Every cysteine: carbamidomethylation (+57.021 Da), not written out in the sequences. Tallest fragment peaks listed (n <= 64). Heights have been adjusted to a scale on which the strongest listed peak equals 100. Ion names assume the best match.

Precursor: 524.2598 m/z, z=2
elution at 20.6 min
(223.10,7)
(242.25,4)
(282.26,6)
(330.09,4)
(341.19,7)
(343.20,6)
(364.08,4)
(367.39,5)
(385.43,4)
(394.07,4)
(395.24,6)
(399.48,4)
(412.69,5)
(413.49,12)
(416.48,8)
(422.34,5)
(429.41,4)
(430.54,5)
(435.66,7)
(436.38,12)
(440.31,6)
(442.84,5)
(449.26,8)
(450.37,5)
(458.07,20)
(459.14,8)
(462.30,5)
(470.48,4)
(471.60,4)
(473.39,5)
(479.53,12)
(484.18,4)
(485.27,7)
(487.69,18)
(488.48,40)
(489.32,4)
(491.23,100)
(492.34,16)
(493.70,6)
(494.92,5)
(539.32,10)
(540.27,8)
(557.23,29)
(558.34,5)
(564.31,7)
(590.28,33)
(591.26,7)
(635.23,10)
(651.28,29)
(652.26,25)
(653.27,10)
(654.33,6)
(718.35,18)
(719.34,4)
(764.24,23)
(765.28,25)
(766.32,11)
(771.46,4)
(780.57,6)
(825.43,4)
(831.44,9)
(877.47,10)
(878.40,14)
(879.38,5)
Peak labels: y3 +SCK (394.07), y4 +P (491.23), y5 +V (590.28), y6 +Q (718.35), y7 +L (831.44), b3 +TDL (330.09), b4 +Q (458.07), b5 +V (557.23), b5-H2O (539.32), y4 13C (492.34), b5 13C (558.34), y5 13C (591.26), y6 13C (719.34)
Top hit: TDLQVPSCK
Confidence in the match: 99%
Other contenders: nothing close
Formula: C43H74N12O16S; Calculated monoisotopic mass: 1046.5066 Da; Species: Homo sapiens; Neutral mass: 1046.505 Da; Termini: one end was not made by the enzyme; Residues whose order the peaks leave open: T1-D2, S7-K9

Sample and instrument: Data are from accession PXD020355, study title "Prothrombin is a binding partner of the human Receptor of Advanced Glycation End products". Sample species: Homo sapiens. Recorded for this sample: material: plasma; extract: pull-down eluate, SDS-PAGE gel band, trypsin and chymotrypsin in-gel digest; fraction: gel spot 35. Proteolysis was carried out with chymotrypsin. For these measurements the instrument was LTQ Orbitrap and fragmentation was done by CID. Fragment tolerance: 0.5 m/z.